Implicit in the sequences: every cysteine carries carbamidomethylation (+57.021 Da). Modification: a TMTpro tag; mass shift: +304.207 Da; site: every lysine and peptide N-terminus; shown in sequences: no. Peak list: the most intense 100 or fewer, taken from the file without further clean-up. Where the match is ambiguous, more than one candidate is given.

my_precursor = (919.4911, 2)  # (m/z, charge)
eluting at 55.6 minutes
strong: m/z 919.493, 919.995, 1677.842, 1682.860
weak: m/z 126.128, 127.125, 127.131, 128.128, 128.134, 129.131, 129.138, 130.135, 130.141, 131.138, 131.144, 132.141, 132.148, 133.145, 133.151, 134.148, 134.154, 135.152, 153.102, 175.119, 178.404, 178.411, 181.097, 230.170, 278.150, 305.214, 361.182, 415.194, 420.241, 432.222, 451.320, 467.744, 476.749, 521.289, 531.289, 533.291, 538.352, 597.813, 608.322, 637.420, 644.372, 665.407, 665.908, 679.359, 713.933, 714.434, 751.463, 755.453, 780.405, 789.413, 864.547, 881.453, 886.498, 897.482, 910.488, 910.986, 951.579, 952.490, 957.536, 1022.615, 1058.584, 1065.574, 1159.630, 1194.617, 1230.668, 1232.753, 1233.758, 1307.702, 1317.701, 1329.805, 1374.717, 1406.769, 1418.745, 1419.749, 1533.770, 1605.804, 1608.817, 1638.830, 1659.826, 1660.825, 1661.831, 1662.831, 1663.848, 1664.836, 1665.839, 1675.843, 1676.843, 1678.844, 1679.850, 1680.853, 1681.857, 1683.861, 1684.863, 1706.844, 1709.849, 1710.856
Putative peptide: DTSATTALELVAGER, probability 0.99
Mods: only the fixed ones | Elemental formula: C71[13C]7H133N19[15N]2O29 | Calculated mass: 1836.9754 Da | Error: -4.2 ppm | Intensity explained: 60% | Cleavages seen: 13 of 14 | Measured neutral mass: 1836.968 Da | Residues the ladder does not order: G13-E14
Assignments: y1 = 175.119; y3 = 361.182; y4 = 432.222; y5 = 531.289; y6 = 644.372; y8 = 886.498; y9 = 957.536; y10 = 1058.584; y11 = 1159.630; y12 = 1230.668; y13 = 1317.701; y14 = 1418.745; b1 = 420.241; b2 = 521.289; b3 = 608.322; b4 = 679.359; b5 = 780.405; b6 = 881.453; b7 = 952.490; b8 = 1065.574; b9 = 1194.617; b10 = 1307.702; b11 = 1406.769; y4-NH3 = 415.194; p-H2O++ = 910.488; p++ = 919.493; cleaved tag = 305.214; reporter = 126.128; reporter = 127.125; reporter = 127.131; reporter = 128.128; reporter = 128.134; reporter = 129.131; reporter = 129.138; reporter = 130.135; reporter = 130.141; reporter = 131.138; reporter = 131.144; reporter = 132.141; reporter = 132.148; reporter = 133.145; reporter = 133.151; reporter = 134.148; reporter = 134.154; reporter = 135.152; p-H2O++ isotope = 910.986; p++ isotope = 919.995; y14 isotope = 1419.749

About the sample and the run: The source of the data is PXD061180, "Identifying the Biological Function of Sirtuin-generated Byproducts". The sample was obtained from Homo sapiens. The sample: strain: HCT116; material: cell lysate; extract: soluble fraction after 48-58 °C heat gradient; multiplexed treatments: water control, O-acetyl-ADP-ribose, ADP-ribose, nicotinamide, NAD, AMP (1 mM each). Protein cleavage by trypsin. The peptide ions were fragmented by HCD; the mass spectrometer was Orbitrap Fusion Lumos.